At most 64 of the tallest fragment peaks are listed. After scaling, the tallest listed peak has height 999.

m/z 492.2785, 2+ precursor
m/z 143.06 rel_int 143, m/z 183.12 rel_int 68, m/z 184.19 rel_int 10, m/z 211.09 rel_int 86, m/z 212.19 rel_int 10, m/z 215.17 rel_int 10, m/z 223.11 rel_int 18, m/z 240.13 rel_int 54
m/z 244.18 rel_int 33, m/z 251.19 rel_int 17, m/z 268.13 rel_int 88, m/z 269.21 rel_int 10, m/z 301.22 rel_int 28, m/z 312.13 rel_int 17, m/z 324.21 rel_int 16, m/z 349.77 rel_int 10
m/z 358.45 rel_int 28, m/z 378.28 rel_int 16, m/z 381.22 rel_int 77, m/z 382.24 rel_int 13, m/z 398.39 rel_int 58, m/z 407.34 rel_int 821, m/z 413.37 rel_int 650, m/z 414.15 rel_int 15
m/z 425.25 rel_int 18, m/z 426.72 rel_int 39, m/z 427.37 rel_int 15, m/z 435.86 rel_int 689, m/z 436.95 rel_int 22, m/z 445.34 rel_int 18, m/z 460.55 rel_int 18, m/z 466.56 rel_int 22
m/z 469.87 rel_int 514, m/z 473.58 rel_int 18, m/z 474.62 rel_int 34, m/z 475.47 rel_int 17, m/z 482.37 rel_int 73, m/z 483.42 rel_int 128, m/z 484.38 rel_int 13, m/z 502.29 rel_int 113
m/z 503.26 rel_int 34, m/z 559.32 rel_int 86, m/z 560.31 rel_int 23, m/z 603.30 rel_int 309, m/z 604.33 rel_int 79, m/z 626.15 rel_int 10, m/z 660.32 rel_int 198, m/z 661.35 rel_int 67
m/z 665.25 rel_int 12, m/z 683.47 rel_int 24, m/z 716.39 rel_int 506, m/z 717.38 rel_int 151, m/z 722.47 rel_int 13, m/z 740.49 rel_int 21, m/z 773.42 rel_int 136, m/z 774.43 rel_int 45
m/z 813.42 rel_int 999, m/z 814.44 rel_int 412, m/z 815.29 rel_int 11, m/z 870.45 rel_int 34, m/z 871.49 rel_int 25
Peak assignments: 143.06 (a1); 240.13 (a2); 244.18 (y2); 268.13 (b2); 381.22 (b3); 382.24 (b3 M+1); 407.34 (y8(2+)); 482.37 (b4); 483.42 (prec-H2O(2+)); 502.29 (y5); 503.26 (y5 M+1); 603.30 (y6); 604.33 (y6 M+1); 716.39 (y7); 717.38 (y7 M+1); 740.49 (b7); 813.42 (y8); 814.44 (y8 M+1)
Sequence: [Carbamidomethyl]-IPITGSNPK (0.60)
Measured neutral mass: 982.542 Da

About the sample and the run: Origin (species): Mycobacterium tuberculosis variant bovis BCG. Sample details: strain: BCG; material: membrane vesicles; extract: SDS-PAGE in-gel tryptic digest. Protein cleavage by trypsin. Instrument = LTQ Orbitrap Velos Pro. Expect fragment mass errors of up to 0.5 m/z.